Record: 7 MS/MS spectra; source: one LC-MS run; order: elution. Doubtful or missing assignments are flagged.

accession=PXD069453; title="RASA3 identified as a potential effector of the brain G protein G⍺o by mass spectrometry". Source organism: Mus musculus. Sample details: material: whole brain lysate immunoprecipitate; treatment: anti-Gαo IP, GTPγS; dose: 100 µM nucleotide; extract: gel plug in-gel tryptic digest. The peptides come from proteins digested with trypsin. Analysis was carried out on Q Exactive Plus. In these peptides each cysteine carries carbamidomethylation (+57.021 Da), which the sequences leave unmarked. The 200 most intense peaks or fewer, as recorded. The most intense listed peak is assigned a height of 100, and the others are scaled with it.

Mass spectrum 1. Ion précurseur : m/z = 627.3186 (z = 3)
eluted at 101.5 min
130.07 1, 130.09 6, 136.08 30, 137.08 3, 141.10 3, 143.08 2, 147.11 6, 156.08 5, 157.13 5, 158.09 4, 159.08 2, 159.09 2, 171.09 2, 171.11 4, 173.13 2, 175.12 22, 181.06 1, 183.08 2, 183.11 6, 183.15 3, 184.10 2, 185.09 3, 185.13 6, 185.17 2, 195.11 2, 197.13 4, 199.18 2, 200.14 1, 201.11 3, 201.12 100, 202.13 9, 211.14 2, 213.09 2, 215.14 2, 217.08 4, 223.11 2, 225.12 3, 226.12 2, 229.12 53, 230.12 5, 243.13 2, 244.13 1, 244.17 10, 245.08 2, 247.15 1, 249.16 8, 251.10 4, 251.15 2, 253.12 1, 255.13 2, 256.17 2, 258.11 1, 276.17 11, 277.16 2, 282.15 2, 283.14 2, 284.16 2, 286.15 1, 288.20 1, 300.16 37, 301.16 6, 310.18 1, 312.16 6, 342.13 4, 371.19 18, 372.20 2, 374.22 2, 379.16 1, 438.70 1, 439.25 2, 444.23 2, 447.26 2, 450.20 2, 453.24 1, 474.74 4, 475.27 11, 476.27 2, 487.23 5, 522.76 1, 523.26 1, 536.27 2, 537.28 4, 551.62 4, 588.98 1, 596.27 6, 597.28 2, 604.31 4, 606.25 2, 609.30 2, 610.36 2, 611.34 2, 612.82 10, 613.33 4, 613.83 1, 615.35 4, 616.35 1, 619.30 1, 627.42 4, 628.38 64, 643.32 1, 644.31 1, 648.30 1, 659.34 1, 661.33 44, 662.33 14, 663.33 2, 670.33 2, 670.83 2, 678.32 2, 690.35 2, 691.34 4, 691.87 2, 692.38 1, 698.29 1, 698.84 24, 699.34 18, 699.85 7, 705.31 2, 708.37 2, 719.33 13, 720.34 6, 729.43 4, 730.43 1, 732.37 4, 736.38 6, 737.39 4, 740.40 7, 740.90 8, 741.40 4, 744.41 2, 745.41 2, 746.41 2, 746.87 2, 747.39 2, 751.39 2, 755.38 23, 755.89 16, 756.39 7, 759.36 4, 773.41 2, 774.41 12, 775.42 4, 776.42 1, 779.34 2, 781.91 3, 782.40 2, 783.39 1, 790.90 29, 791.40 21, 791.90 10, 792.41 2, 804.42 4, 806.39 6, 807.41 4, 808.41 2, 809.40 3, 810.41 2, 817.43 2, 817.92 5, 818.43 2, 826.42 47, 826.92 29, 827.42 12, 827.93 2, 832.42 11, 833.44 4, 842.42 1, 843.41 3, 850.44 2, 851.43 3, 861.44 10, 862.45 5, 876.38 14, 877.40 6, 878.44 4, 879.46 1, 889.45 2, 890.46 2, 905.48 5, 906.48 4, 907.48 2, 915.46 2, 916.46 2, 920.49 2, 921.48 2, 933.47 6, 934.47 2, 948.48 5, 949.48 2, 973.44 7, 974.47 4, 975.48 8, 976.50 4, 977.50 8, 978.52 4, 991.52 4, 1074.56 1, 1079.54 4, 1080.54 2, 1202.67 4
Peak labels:
201.12	a(2)
229.12	b(2)
826.42	y(16) 2+
661.33	y(6)
300.16	b(3)
826.92	y(16) 2+ isotope
790.90	y(15) 2+
698.84	y(13) 2+
755.38	y(14) 2+
175.12	y(1)
791.40	y(15) 2+ isotope
699.34	y(13) 2+ isotope
371.19	b(4)
755.89	y(14) 2+ isotope
662.33	y(6) isotope
774.41	y(7)
827.42	y(16) 2+ 2nd isotope
475.27	y(4)
861.44	y(8)
791.90	y(15) 2+ 2nd isotope
202.13	a(2) isotope
975.48	y(9)
699.85	y(13) 2+ 2nd isotope
756.39	y(14) 2+ 2nd isotope
301.16	b(3) isotope
806.39	b(8)
185.13	internal LA
157.13	internal LA-CO
230.12	b(2) isotope
604.31	y(5)
158.09	y(1)-NH3
171.11	internal LG
476.27	y(4) isotope
663.33	y(6) 2nd isotope
792.41	y(15) 2+ 3rd isotope
746.87	y(14)-NH3 2+
670.83	y(12) 2+ isotope
372.20	b(4) isotope
282.15	b(3)-H2O
670.33	y(12) 2+
256.17	internal LAA
444.23	b(9)-H2O 2+
782.40	y(15)-NH3 2+
827.93	y(16) 2+ 3rd isotope
143.08	internal AA
374.22	y(3)
643.32	y(6)-H2O
1074.56	y(10)
286.15	y(2)-NH3
453.24	b(9) 2+
588.98	y(17) 3+
Suggested sequence: DLAALGDKVNSLGETAQR and a sodium ion in place of a proton (+21.982 Da), position not fixed by the fragments
Confidence: high, 90%

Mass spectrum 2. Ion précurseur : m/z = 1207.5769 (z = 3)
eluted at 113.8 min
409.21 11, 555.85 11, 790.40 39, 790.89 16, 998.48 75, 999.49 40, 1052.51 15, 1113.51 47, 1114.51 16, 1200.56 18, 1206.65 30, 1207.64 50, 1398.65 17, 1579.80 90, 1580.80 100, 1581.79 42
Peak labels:
1580.80	y(14) isotope
1579.80	y(14)
1113.51	b(12)
1581.79	y(14) 2nd isotope
790.40	y(14) 2+
1398.65	b(15)
1114.51	b(12) isotope
1052.51	y(9)
Suggested sequence: SPSANSPQSSAVSPTPDITSEPPGYIYSSNFHAVK selected as M+1
Confidence: low, 60%

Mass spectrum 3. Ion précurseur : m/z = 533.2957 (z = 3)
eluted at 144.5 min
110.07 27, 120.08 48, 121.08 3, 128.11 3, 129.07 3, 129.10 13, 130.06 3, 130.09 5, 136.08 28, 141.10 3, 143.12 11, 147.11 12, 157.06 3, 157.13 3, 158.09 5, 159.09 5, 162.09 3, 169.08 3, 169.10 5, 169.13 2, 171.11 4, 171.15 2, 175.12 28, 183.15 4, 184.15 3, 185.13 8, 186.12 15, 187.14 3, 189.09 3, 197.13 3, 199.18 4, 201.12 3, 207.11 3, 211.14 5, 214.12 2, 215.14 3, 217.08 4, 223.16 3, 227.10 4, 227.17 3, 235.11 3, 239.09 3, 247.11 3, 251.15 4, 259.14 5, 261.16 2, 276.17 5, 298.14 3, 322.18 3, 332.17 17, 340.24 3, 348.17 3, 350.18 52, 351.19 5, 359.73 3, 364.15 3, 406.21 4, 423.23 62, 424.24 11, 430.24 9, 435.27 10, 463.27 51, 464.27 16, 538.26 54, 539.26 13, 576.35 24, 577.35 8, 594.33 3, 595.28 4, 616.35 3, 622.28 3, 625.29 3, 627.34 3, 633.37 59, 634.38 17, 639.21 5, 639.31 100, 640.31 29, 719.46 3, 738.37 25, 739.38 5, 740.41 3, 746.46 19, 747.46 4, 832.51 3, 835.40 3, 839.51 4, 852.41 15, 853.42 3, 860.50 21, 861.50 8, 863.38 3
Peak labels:
639.31	y(5)
423.23	y(3)
633.37	b(6)
538.26	y(4)
350.18	b(3)
463.27	b(4)
120.08	F immonium
640.31	y(5) isotope
175.12	y(1)
110.07	H immonium
738.37	y(6)
576.35	b(5)
860.50	b(8)
746.46	b(7)
332.17	b(3)-H2O
634.38	b(6) isotope
464.27	b(4) isotope
186.12	internal NV-CO
852.41	y(7)
539.26	y(4) isotope
143.12	internal LG-CO
424.24	y(3) isotope
435.27	a(4)
185.13	a(2)
577.35	b(5) isotope
861.50	b(8) isotope
276.17	y(2)
739.38	y(6) isotope
259.14	y(2)-NH3
351.19	b(3) isotope
158.09	y(1)-NH3
406.21	y(3)-NH3
251.15	internal HL
747.46	b(7) isotope
217.08	internal TD
171.11	internal LG
199.18	internal LL-CO
121.08	F immonium isotope
853.42	y(7) isotope
622.28	y(5)-NH3
835.40	y(7)-NH3
322.18	a(3)
201.12	internal VT
227.17	internal LL
832.51	a(8)
189.09	internal TD-CO
223.16	internal HL-CO
364.15	internal TDF
214.12	internal NV
Suggested sequence: (+26)-VSHLLGINVTDFTR
Confidence: high, 90%
PTMs: an acetaldehyde adduct on the N-terminus | Bonds covered: 11 of 13 | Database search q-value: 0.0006

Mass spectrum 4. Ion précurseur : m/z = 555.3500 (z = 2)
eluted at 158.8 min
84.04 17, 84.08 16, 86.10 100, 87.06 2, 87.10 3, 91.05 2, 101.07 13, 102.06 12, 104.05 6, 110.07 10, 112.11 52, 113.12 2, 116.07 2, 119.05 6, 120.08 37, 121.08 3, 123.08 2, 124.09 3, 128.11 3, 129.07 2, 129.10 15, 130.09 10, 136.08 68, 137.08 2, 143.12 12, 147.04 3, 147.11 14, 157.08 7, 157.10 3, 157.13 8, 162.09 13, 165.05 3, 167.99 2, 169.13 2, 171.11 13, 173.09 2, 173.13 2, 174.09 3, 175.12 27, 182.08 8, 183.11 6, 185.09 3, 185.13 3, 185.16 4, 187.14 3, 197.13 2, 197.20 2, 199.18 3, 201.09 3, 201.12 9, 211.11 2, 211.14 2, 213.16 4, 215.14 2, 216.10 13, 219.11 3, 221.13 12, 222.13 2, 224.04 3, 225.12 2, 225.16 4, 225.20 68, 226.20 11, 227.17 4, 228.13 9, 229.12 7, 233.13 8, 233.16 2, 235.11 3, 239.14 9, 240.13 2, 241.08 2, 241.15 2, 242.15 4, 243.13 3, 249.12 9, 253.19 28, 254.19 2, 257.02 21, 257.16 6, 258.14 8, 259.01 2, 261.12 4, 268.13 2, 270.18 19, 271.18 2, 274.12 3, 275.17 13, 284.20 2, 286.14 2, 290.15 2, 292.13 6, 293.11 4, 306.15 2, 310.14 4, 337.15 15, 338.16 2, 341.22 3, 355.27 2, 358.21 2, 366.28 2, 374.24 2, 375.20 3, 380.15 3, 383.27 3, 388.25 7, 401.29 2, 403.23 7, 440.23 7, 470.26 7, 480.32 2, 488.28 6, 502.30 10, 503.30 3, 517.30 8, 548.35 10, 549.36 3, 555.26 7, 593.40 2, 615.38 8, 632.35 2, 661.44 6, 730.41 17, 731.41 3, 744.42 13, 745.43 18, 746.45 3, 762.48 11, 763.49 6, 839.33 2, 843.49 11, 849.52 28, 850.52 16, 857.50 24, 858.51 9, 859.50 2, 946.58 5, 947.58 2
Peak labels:
86.10	L/I immonium
225.20	a(2)
112.11	a(1)
253.19	b(2)
857.50	y(7)
84.04	E-H2O immonium
84.08	K-NH3 immonium
129.10	y(1)-H2O
147.11	y(1)
101.07	Q immonium
275.17	y(2)
744.42	y(6)
102.06	E immonium
226.20	a(2) isotope
130.09	y(1)-NH3
858.51	y(7) isotope
258.14	y(2)-NH3
517.30	y(4)
388.25	y(3)
470.26	internal LNLE
257.16	y(2)-H2O
341.22	internal LLN
87.10	L/I immonium isotope
254.19	b(2) isotope
87.06	N immonium
366.28	b(3)
113.12	a(1) isotope
859.50	y(7) 2nd isotope
480.32	b(4)
593.40	b(5)
Suggested sequence: (+26)-LLLNLELQK
Confidence: high, 85%
PTMs: an acetaldehyde adduct on the N-terminus | Bonds covered: 7 of 8 | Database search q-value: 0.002

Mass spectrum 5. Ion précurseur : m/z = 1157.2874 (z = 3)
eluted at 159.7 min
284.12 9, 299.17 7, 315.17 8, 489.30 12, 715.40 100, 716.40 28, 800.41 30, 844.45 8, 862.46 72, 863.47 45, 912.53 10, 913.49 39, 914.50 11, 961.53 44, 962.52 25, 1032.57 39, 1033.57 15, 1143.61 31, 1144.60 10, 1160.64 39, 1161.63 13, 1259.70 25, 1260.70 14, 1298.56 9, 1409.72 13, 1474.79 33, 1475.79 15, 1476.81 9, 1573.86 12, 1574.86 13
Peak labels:
715.40	y(7)
862.46	y(8)
863.47	y(8) isotope
961.53	y(9)
913.49	b(8)
1160.64	y(11)
1032.57	y(10)
1474.79	y(14)
1143.61	y(11)-NH3
800.41	b(7)
716.40	y(7) isotope
1259.70	y(12)
1475.79	y(14) isotope
1033.57	y(10) isotope
1260.70	y(12) isotope
1574.86	y(15) isotope
1409.72	b(14)
1161.63	y(11) isotope
1573.86	y(15)
489.30	y(5)
914.50	b(8) isotope
284.12	internal GPE
844.45	y(8)-H2O
315.17	internal VSQ
299.17	internal VQA
Suggested sequence: IKQDSN(deam)LIGPEGGVLSSTVVSQVQAVFPEGALTK
Confidence: low, 55%
Lower-ranked matches: IKQ(deam)DSNLIGPEGGVLSSTVVSQVQAVFPEGALTK - very low, 30%
Positional isomers that this scan does not fully resolve.

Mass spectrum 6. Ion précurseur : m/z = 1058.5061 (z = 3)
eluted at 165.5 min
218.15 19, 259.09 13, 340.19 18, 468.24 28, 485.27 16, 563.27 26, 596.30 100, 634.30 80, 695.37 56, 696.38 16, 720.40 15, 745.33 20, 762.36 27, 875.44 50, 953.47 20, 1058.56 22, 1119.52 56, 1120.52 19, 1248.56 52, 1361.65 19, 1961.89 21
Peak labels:
596.30	b(5)
634.30	y(6)
695.37	b(6)
1119.52	y(10)
1248.56	y(11)
875.44	y(8)
468.24	b(4)
762.36	y(7)
563.27	y(5)
745.33	y(7)-NH3
1120.52	y(10) isotope
218.15	y(2)
1361.65	y(12)
340.19	b(3)
696.38	b(6) isotope
259.09	internal EE
Suggested sequence: (+26)-ALEQQVEEMKTQLEELEDELQATEDAK
Confidence: high, 90%
PTMs: an acetaldehyde adduct on the N-terminus | Bonds covered: 12 of 26 | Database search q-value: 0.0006

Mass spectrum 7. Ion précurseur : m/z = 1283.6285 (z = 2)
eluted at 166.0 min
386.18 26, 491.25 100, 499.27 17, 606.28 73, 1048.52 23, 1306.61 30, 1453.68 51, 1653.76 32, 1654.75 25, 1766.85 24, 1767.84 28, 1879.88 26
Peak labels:
491.25	y(5)
606.28	y(6)
1453.68	y(14)
1653.76	y(16)
1306.61	y(13)
1767.84	y(17) isotope
386.18	b(3)
1654.75	y(16) isotope
1766.85	y(17)
1048.52	y(10)
499.27	b(4)
Suggested sequence: WQALSTLLEAFGNSPTIMN(deam)GSATR
Confidence: high, 90%
PTMs: deamidation on N19 | Bonds covered: 9 of 23 | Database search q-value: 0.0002